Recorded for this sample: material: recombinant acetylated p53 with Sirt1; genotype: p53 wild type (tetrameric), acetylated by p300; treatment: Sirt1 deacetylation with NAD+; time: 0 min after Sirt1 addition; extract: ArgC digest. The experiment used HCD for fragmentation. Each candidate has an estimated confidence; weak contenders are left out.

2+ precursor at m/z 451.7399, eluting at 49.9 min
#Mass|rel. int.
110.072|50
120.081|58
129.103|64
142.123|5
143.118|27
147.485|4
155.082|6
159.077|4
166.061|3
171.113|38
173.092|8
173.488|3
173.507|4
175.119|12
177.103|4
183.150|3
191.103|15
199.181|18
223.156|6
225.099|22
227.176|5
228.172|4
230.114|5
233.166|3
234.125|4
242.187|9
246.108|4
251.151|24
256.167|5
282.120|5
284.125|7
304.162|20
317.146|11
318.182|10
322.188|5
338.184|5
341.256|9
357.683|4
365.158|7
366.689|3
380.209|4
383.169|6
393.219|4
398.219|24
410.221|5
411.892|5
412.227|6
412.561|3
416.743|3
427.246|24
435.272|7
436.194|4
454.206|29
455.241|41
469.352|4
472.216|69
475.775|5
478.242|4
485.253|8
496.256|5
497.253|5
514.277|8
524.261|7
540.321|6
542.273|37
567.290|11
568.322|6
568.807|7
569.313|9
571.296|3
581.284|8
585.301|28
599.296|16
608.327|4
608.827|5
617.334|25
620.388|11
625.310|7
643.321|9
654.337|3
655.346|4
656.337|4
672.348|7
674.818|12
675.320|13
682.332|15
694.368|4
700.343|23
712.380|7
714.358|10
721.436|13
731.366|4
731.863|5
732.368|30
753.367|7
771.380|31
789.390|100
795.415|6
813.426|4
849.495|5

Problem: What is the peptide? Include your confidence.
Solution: LGFLHSGTA
Match confidence: very strong, 99%
Next best: none found

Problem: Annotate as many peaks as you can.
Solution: {"immonium H": 110.072, "immonium F": 120.081, "a2": 143.118, "int(GT)": 159.077, "b2": 171.113, "y2-H2O": 173.092, "y2": 191.103, "int(LH-CO)": 223.156, "int(HS)": 225.099, "y3-H2O": 230.114, "int(SGT)": 246.108, "int(LH)": 251.151, "int(HSG)": 282.120, "y4-H2O": 317.146, "b3": 318.182, "int(LHS)": 338.184, "y7-H2O²⁺": 357.683, "y7²⁺": 366.689, "int(HSGT)": 383.169, "int(FLH)": 398.219, "y5-H2O": 454.206, "int(GFLH)": 455.241, "y5": 472.216, "int(FLHS)": 485.253, "y6-H2O": 567.290, "b5": 568.322, "y6": 585.301, "b7-H2O": 694.368, "b7": 712.380, "y7-H2O": 714.358, "y7": 732.368, "y8-H2O": 771.380, "y8": 789.390, "b8-H2O": 795.415, "b8": 813.426}

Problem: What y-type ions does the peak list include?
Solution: y2, y5, y6, y7 and y8.